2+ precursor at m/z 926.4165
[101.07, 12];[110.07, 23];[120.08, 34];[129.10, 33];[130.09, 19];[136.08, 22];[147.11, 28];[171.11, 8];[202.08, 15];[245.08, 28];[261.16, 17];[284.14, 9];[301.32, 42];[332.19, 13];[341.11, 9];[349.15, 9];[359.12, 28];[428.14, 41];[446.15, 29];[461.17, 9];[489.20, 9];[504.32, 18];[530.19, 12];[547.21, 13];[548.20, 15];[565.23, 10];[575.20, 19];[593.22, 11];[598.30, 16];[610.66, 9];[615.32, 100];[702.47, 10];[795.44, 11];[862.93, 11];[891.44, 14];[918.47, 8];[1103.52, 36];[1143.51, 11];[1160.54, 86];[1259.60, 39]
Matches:
1) DENSFVGPDFEPWANK (secure)
Mods: none
Mass error: +3.9 ppm
Share of listed intensity explained: 75%
Backbone bonds with an ion: 11 of 15
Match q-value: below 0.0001
Precursor neutral mass: 1850.818 Da
Residues the ladder does not order: D1-E2, P8-D9, F10-E11, P12-W13
Annotation:
120.08 imm(F)
129.10 y1-H2O
130.09 y1-NH3
147.11 y1
202.08 int(NS)
245.08 b2
261.16 y2
284.14 int(PW)
332.19 y3
341.11 b3-H2O
349.15 int(NSF)
359.12 b3
428.14 b4-H2O
446.15 b4
489.20 int(PDFE)
565.23 a5
575.20 b5-H2O
593.22 b5
598.30 y5-NH3
615.32 y5
891.44 y7
1103.52 y9
1143.51 y10-NH3
1160.54 y10
1259.60 y11

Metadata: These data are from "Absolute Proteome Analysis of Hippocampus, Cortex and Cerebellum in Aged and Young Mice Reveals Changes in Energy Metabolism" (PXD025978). Species sampled: Mus musculus. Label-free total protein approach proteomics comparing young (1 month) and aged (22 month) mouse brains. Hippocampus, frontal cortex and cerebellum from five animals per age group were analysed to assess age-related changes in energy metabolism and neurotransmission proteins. Sample conditions: strain: C57BL/10J; extract: SDS lysate, MED FASP LysC and trypsin digest. Protein digestion was performed with trypsin. Instrument used: Q Exactive HF. Fragmentation used: HCD.